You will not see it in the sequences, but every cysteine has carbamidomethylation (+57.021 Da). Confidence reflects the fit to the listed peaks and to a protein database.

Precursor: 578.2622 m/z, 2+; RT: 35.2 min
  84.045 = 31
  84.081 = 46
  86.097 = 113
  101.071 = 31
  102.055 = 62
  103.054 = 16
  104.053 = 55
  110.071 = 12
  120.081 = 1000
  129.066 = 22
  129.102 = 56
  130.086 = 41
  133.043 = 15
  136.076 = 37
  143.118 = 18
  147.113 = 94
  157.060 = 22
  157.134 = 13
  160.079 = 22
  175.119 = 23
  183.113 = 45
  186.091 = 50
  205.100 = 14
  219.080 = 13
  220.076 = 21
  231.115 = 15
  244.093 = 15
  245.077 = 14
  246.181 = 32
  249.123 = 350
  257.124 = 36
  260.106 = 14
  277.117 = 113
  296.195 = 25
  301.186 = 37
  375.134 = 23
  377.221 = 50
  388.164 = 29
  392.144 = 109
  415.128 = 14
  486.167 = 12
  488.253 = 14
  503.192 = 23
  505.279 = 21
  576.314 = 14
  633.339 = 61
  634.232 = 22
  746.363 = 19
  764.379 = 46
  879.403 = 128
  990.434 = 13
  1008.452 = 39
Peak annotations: 147.113 -> y1 +K, 246.181 -> y2 +V, 377.221 -> y3 +M, 505.279 -> y4 +Q, 576.314 -> y5 +A, 633.339 -> y6 +G, 764.379 -> y7 +M, 879.403 -> y8 +N[Deamidated], 1008.452 -> y9 +E, 277.117 -> b2 +FE, 392.144 -> b3 +N[Deamidated], 129.102 -> y1-H2O, 130.086 -> y1-NH3, 488.253 -> y4-NH3, 990.434 -> y9-H2O, 249.123 -> a2, 129.066 -> int(GA), 231.115 -> int(MV), 245.077 -> int(EN[Deamidated]), 257.124 -> int(GAQ), 260.106 -> int(QM), 375.134 -> int(N[Deamidated]MGA), 388.164 -> int(MGAQ), 84.045 -> imm E-H2O, 84.081 -> imm K-NH3, 101.071 -> imm Q, 102.055 -> imm E, 104.053 -> imm M, 120.081 -> imm F
Best hit: FEN[Deamidated]MGAQMVK (confidence 99%)
Modifications: deamidation on N3
Molecular formula: C49H78N12O16S2
Theoretical neutral mass: 1154.5100 Da
Mass error: -0.1 ppm
Intensity explained: 81%
Backbone bonds with an ion: 9 of 9
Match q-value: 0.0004
Protein: Chaperonin GroEL (groEL, P0A6F7)
Organism: Escherichia coli
Residues whose order the peaks leave open: none

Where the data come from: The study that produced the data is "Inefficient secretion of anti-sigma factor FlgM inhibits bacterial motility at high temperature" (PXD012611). Biological source: Escherichia coli. Conditions of this sample: run type: fraction series; material: cells; pool: peptides of all growth temperatures (37°C and 42°C); extract: high pH reversed-phase peptide fraction. Proteolysis: trypsin. Analysis was carried out on Q Exactive.